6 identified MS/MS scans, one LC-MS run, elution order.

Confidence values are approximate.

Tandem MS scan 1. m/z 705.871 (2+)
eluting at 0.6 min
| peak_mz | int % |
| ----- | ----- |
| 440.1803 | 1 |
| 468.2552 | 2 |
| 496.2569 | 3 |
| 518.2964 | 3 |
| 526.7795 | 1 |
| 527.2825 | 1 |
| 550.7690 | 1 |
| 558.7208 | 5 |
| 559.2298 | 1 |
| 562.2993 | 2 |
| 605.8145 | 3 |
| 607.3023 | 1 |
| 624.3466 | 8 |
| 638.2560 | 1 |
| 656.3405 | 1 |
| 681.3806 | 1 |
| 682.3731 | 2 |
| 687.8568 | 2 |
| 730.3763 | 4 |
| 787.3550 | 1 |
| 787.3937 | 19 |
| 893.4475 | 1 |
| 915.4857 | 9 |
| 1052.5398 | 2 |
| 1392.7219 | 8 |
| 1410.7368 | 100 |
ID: VTSAHKGPDETLR - near certain, 99%
Elemental formula: C59H99N19O21 | Backbone bonds with an ion: 8 of 12 | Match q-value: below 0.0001 | Protein match: Bifunctional phosphoribosylaminoimidazole carboxylase/phosphoribosylaminoimidazole succinocarboxamide synthetase (PAICS, P22234) | Precursor neutral mass: 1409.727 Da | Order not shown by the fragments: P8-D9, E10-R13
Interpreted peaks: {"prec": 1410.7368, "y7": 787.3937, "y8": 915.4857, "b6": 624.3466, "y6": 730.3763, "b5": 496.2569, "y4": 518.2964, "y11++": 605.8145, "y9": 1052.5398, "a5": 468.2552, "y10++": 562.2993, "b7": 681.3806, "y9++ isotope": 527.2825, "y12++": 656.3405, "y9++": 526.7795, "b9": 893.4475}

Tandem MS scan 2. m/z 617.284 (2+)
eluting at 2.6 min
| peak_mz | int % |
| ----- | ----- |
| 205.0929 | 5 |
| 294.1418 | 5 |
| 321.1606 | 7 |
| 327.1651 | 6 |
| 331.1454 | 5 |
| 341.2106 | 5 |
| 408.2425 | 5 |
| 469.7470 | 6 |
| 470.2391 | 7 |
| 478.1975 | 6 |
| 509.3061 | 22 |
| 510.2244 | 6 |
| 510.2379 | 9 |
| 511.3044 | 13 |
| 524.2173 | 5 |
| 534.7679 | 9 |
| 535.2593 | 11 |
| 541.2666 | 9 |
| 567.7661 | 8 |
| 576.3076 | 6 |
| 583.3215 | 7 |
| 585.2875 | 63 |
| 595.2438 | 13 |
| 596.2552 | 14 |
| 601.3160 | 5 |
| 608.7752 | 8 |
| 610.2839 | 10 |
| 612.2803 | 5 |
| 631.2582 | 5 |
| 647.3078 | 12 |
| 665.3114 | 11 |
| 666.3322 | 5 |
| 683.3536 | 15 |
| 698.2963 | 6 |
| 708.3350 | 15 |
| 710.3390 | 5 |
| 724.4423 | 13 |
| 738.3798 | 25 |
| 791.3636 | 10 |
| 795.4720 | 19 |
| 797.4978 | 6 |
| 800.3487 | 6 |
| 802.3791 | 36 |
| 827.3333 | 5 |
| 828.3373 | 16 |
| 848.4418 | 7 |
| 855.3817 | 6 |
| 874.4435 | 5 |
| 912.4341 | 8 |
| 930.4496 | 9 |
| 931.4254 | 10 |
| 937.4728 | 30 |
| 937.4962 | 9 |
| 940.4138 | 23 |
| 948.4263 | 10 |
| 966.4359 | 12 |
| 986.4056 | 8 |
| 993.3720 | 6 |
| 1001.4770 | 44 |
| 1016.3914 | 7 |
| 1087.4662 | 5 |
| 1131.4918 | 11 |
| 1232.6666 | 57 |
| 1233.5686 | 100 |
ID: TMAQHEELM[Oxidation]K - near certain, 99%
Elemental formula: C50H84N14O18S2 | Backbone bonds with an ion: 8 of 9 | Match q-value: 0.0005 | Protein match: Nucleoprotein TPR (TPR, P12270) | Precursor neutral mass: 1232.553 Da | Order not shown by the fragments: T1-M2
Interpreted peaks: {"prec": 1233.5686, "prec-CH4SO++": 585.2875, "y8": 1001.4770, "y6": 802.3791, "y8-CH4SO": 937.4728, "y6-CH4SO": 738.3798, "b8": 940.4138, "y5-H2O": 647.3078, "y5": 665.3114, "y7": 930.4496, "y7-H2O": 912.4341, "prec-NH3++": 608.7752, "b6": 698.2963, "b7": 827.3333, "b9": 1087.4662}

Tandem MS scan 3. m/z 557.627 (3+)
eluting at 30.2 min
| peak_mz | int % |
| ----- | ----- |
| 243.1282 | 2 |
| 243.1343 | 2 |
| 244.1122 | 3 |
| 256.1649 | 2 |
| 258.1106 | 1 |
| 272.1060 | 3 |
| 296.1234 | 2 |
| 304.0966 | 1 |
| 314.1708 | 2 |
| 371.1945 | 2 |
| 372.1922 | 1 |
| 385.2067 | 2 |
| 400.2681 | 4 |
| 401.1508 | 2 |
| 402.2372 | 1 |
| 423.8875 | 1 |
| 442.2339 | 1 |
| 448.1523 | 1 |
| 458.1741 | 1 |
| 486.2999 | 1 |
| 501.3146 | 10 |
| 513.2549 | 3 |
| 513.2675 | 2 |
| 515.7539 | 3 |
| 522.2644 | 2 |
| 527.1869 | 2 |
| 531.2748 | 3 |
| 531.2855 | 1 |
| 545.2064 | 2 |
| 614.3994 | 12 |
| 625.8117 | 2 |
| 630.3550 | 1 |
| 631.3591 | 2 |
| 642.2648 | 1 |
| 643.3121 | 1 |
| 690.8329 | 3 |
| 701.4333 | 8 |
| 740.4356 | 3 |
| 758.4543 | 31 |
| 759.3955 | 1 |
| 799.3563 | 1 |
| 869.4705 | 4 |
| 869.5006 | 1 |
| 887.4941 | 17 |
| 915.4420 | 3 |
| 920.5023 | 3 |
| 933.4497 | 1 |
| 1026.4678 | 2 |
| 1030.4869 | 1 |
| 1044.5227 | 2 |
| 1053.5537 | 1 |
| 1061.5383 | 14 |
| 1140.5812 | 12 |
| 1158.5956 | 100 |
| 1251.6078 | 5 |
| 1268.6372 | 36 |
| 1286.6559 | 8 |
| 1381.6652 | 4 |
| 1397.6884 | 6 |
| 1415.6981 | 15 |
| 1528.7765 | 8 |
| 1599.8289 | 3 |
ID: AALEQPC[Propionamide]EGSLTRPK - near certain, 99%
Elemental formula: C70H119N21O24S | Backbone bonds with an ion: 12 of 14 | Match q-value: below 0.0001 | Protein match: Complexin-2 (CPLX2, Q6PUV4) | Precursor neutral mass: 1669.859 Da | Order not shown by the fragments: R13-K15
Interpreted peaks: {"y10": 1158.5956, "y11-H2O": 1268.6372, "y7": 758.4543, "y8": 887.4941, "y12": 1415.6981, "y9": 1061.5383, "y5": 614.3994, "y10-H2O": 1140.5812, "y4": 501.3146, "y6": 701.4333, "y11": 1286.6559, "y13": 1528.7765, "y12-H2O": 1397.6884, "y3": 400.2681, "y7-H2O": 740.4356, "int(PC[Propionamide])": 272.1060, "int(PC[Propionamide]-CO)": 244.1122, "y14": 1599.8289, "y9++": 531.2748, "int(LE)": 243.1343, "b3": 256.1649, "int(LEQ)": 371.1945, "int(PC[Propionamide]E)": 401.1508, "int(ALE)": 314.1708, "int(PC[Propionamide]EGS)": 545.2064, "b5": 513.2675, "b4": 385.2067, "y9-NH3": 1044.5227, "y9-H2O++": 522.2644, "int(C[Propionamide]E)": 304.0966, "int(C[Propionamide]EGS)": 448.1523, "int(EQ)": 258.1106, "int(ALEQ)": 442.2339, "int(PC[Propionamide]EG)": 458.1741}

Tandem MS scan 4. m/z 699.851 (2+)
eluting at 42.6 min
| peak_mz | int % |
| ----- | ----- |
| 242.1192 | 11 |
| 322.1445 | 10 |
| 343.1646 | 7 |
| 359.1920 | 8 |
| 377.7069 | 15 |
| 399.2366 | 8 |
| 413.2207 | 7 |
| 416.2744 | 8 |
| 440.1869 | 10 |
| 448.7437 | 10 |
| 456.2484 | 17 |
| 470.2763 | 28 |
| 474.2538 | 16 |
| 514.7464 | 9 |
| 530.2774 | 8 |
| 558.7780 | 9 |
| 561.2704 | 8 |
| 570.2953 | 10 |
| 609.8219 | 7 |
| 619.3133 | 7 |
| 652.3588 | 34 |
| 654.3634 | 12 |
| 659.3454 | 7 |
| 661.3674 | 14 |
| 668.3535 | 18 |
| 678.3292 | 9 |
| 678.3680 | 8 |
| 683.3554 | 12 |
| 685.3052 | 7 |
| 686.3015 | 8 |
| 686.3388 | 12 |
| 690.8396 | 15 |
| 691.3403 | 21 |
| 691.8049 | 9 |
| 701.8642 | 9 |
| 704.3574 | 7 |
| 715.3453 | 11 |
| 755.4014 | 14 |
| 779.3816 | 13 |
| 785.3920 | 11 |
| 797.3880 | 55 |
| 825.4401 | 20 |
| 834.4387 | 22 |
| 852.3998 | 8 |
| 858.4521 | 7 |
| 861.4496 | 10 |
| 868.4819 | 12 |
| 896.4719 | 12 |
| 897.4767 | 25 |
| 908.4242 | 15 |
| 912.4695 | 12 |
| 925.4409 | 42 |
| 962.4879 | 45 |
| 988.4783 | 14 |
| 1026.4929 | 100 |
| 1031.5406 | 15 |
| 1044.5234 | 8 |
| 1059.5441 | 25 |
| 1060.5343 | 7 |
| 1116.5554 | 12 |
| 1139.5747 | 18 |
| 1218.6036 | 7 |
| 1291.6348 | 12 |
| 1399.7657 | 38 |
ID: TGTLTQNEM[Oxidation]IFK - very likely, 90%
Elemental formula: C60H99N15O21S | Backbone bonds with an ion: 5 of 11 | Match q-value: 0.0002 | Precursor neutral mass: 1397.687 Da | Order not shown by the fragments: T1-T3, E8-K12
Interpreted peaks: {"y8": 1026.4929, "y6": 797.3880, "y8-CH4SO": 962.4879, "y7": 925.4409, "prec-NH3++": 691.3403, "y9": 1139.5747, "b5-H2O": 456.2484, "b5": 474.2538, "prec-H2O++": 690.8396, "y7-NH3": 908.4242, "y6-H2O": 779.3816, "y5": 683.3554, "y7-CH4SO": 861.4496, "y9++": 570.2953}

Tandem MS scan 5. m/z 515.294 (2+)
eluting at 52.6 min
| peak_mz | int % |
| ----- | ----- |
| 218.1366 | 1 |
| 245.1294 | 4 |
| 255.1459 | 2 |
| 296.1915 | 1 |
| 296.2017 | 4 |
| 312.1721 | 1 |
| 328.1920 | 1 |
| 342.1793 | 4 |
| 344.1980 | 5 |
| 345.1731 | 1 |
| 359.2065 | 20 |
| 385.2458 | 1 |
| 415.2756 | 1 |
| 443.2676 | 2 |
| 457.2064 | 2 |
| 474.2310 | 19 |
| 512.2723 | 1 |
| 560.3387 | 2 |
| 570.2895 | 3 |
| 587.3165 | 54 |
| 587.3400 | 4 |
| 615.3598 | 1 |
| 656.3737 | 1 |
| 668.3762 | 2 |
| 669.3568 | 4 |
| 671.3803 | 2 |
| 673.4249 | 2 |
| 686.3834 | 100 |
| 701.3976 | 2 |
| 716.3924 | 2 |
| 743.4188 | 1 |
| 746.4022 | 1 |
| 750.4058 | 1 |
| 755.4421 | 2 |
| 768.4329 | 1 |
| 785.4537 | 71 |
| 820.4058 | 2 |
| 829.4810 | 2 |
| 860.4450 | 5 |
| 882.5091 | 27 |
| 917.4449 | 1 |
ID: MLVDLVSPR - very likely, 90%
Elemental formula: C45H80N12O13S | Backbone bonds with an ion: 3 of 8 | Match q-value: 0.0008 | Protein match: Olfactory receptor 10A7 (OR10A7, Q8NGE5) | Precursor neutral mass: 1028.573 Da | Order not shown by the fragments: M1-L2, D4-V6, S7-R9
Interpreted peaks: {"y6": 686.3834, "y7": 785.4537, "y3": 359.2065, "b3": 344.1980, "b2": 245.1294, "y6-NH3": 669.3568, "y3-NH3": 342.1793, "b6": 671.3803, "y6-H2O": 668.3762, "y2-NH3": 255.1459, "y7-NH3": 768.4329}

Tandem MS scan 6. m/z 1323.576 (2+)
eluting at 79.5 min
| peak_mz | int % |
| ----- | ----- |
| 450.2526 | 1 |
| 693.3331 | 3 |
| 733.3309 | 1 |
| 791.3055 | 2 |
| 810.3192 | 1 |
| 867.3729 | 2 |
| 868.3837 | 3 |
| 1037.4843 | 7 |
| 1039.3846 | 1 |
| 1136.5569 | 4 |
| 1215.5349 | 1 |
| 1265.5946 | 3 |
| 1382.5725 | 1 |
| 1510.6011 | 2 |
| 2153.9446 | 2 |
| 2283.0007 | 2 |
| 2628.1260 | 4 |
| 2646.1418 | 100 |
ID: ESFEGQMTEDNIEVGIC[Propionamide]NEAGFR - very likely, 90%
Elemental formula: C110H168N30O42S2 | Backbone bonds with an ion: 10 of 22 | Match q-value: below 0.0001 | Protein match: Proteasome subunit alpha type-2 (PSMA2, P25787) | Precursor neutral mass: 2645.137 Da | Order not shown by the fragments: E1-S2, G5-E9, D10-I12, G15-I16, N18-E19, A20-R23
Interpreted peaks: {"prec": 2646.1418, "y9": 1037.4843, "y10": 1136.5569, "y11": 1265.5946, "y6": 693.3331, "y19": 2153.9446, "y7": 867.3729, "y20": 2283.0007, "b7-H2O": 791.3055, "b13": 1510.6011, "y4": 450.2526, "b9": 1039.3846, "y21++": 1215.5349}

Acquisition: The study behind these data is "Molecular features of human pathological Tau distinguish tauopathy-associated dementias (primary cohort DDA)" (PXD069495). Sample species: Homo sapiens. Experimental condition: material: cerebral cortex; clinical group: Alzheimer disease; extract: sarkosyl-insoluble fraction. The peptides result from digestion with trypsin. MS/MS acquired on timsTOF Pro.